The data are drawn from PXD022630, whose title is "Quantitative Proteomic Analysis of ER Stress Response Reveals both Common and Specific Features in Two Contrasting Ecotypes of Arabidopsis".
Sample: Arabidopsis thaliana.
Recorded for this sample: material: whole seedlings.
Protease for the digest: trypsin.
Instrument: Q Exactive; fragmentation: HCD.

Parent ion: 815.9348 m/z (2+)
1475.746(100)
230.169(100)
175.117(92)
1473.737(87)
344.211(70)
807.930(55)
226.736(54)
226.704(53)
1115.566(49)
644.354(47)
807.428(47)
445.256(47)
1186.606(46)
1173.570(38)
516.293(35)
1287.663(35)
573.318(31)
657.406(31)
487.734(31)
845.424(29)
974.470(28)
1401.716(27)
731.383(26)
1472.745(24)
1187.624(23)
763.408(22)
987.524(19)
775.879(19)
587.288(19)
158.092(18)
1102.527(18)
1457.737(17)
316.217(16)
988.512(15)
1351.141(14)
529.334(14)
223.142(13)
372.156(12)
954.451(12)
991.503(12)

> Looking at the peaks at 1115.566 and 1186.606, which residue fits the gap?
Peak-to-peak difference 71.040; matches alanine (A), residue mass 71.037.

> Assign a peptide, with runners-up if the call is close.
[TMT6plex]-NTAGASNEQAVALR
How sure: 0.99
Could also be: nothing close

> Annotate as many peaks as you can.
{"y1-17": 158.09, "y1": 175.12, "whole tag": 230.17, "a1": 316.22, "b1": 344.21, "b2": 445.26, "b3": 516.29, "y5": 529.33, "b4": 573.32, "b5": 644.35, "y6": 657.41, "b6": 731.38, "prec-17^2+": 807.43, "prec-17^2+ M+1": 807.93, "b7": 845.42, "b8": 974.47, "y9": 987.52, "y9 M+1": 988.51, "b9": 1102.53, "y11": 1115.57, "b10": 1173.57, "y12": 1186.61, "y12 M+1": 1187.62, "y13": 1287.66}

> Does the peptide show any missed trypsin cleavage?
No site was missed.

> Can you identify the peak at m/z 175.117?
m/z 175.117 = y1; the last residue (R), charge 1+.